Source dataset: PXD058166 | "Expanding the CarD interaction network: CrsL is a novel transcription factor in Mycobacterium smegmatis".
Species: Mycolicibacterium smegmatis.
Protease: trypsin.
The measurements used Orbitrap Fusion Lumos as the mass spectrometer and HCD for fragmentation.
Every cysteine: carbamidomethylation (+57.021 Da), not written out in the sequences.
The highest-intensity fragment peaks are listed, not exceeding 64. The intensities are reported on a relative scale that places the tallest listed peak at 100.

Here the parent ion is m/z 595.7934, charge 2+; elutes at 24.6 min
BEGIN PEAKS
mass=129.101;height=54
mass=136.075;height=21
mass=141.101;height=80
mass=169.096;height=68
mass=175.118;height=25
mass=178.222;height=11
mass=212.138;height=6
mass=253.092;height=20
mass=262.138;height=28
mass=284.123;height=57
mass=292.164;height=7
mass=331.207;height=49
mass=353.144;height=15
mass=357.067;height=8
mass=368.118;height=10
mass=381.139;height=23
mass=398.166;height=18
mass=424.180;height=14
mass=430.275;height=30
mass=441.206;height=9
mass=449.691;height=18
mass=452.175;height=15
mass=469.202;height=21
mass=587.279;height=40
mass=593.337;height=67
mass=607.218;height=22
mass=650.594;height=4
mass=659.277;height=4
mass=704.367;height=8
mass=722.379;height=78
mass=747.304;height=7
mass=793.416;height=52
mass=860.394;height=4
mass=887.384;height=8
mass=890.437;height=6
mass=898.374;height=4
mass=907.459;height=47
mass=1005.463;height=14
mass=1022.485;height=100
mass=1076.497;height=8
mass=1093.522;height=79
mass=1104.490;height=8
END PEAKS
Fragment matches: 175.118 (y1 +R), 331.207 (y3 +GV), 430.275 (y4 +V), 593.337 (y5 +Y), 722.379 (y6 +E), 793.416 (y7 +A), 907.459 (y8 +N), 1022.485 (y9 +D), 1093.522 (y10 +A), 169.096 (b2 +PA), 284.123 (b3 +D), 398.166 (b4 +N), 469.202 (b5 +A), 704.367 (y6-H2O), 890.437 (y8-NH3), 1005.463 (y9-NH3), 1076.497 (y10-NH3), 381.139 (b4-NH3), 452.175 (b5-NH3), 141.101 (a2), 441.206 (a5), 587.279 (parent-NH3++), 136.075 (imm Y)
Top candidate: PADNAEYVGVR [very strong, 99%]
PTMs: none; Molecular formula: C51H79N15O18; Monoisotopic mass: 1189.5728 Da; Precursor mass error: -0.4 ppm; Cleavages seen: 9 of 10; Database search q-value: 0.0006; Source protein: RNA polymerase-binding transcription factor CarD (carD, A0R561); Location: 49-59; Measured neutral mass: 1189.572 Da; Termini: one end was not made by the enzyme